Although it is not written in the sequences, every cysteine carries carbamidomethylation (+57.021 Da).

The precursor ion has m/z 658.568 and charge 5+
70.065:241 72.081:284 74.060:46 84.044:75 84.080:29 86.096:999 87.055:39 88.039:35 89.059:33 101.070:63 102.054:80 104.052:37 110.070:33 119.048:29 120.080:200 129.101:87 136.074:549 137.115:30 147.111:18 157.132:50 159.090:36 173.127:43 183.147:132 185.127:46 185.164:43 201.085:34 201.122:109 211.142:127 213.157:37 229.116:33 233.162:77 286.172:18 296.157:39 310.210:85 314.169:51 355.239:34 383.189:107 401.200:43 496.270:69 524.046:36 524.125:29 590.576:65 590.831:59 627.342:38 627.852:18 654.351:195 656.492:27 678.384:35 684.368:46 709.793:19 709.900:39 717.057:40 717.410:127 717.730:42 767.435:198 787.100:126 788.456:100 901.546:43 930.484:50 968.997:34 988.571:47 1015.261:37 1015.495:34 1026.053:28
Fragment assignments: {"imm(P)": 70.065, "imm(V)": 72.081, "y1²⁺": 74.060, "imm(E-H2O)": 84.044, "imm(K-NH3)": 84.080, "imm(L/I)": 86.096, "imm(N)": 87.055, "imm(D)": 88.039, "imm(Q)": 101.070, "imm(E)": 102.054, "b2-NH3²⁺": 120.080, "y1-H2O": 129.101, "imm(Y)": 136.074, "y1": 147.111, "internal-PL-CO": 183.147, "internal-LV-CO": 185.164, "y2-NH3": 201.122, "internal-PL": 211.142, "internal-LV": 213.157, "internal-DL": 229.116, "internal-PLV": 310.210, "b3": 355.239, "y16³⁺": 627.342, "b6": 654.351, "y6": 678.384, "y19³⁺": 717.057, "b7": 767.435, "y21³⁺": 787.100, "b8": 930.484, "y17²⁺": 968.997}
Top hit: RVVPSDLYPLVLGFLRDNQLSEVANKFAK [good]
PTMs: none; Chemical formula: C151H242N40O42; Calculated monoisotopic mass: 3287.8030 Da; Share of listed intensity explained: 72%; Cleavages seen: 9 of 28; Protein match: Nucleolar and coiled-body phosphoprotein 1 (NOLC1, Q14978); Organism: Homo sapiens

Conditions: The sample originates from Homo sapiens. The peptides come from proteins digested with trypsin. Fragmentation | HCD.